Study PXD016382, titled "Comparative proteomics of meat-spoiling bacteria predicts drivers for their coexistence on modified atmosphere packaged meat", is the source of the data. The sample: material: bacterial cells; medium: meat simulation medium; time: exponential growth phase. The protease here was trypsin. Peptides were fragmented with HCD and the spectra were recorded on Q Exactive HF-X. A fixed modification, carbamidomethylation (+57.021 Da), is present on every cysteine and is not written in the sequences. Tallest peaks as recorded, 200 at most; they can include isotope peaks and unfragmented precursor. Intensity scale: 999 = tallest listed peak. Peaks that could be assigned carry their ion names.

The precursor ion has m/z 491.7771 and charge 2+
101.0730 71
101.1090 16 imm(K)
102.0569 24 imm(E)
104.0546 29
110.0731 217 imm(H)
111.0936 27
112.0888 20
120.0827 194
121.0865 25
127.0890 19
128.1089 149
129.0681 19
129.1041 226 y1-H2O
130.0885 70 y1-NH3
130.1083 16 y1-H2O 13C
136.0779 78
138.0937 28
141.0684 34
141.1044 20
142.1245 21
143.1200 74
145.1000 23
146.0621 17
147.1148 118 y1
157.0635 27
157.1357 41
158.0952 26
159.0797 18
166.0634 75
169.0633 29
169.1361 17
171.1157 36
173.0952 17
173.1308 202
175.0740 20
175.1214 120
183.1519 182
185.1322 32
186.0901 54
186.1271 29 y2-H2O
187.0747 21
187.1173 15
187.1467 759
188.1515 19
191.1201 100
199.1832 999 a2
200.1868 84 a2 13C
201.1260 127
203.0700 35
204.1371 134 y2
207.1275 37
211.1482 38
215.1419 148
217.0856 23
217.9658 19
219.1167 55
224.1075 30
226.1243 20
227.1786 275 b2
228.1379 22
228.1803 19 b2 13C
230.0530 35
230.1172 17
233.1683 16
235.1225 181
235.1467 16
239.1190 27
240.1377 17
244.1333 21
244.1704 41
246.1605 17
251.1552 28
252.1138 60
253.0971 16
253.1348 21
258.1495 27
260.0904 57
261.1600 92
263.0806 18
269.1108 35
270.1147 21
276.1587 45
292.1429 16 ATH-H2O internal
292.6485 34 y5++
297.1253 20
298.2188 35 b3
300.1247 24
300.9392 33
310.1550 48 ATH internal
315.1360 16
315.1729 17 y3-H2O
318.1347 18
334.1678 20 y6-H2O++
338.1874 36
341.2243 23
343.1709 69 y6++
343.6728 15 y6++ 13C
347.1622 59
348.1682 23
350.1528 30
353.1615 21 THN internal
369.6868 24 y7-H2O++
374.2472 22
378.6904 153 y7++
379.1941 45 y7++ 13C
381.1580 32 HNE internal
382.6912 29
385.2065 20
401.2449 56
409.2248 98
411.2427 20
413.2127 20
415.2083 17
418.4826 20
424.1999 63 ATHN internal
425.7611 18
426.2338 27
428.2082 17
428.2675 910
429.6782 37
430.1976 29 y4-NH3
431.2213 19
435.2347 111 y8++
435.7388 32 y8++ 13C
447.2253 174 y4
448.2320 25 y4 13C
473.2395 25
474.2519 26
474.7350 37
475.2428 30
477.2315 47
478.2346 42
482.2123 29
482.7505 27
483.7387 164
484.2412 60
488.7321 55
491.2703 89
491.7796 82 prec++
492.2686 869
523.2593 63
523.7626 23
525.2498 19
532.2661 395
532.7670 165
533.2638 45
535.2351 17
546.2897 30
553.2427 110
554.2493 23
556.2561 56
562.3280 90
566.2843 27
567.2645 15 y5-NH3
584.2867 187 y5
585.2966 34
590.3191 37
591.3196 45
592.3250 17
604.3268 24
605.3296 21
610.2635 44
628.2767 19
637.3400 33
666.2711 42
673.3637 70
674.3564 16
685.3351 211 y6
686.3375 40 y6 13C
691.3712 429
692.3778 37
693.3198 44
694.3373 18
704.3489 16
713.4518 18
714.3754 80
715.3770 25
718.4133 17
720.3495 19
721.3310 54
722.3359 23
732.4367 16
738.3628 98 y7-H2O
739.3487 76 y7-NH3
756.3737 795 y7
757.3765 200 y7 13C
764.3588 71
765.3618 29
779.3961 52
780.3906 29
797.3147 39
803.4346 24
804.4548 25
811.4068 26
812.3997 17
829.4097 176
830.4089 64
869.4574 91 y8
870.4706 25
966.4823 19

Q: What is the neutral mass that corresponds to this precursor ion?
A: Computed: 981.540 Da. Method: (m/z − 1.00728) × 2.

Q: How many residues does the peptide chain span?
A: 9 residues.

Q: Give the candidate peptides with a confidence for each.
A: LIATHNEGK
Confidence: 99%

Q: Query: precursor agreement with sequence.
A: The calculated m/z comes out at 491.7694, for an error of +15.6 ppm.

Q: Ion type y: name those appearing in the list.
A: y1, y2, y4, y5, y6, y7 and y8.

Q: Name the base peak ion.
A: m/z 199.1832 is assigned as a2, that is, the first 2 residues (LI), charge 1+, minus CO.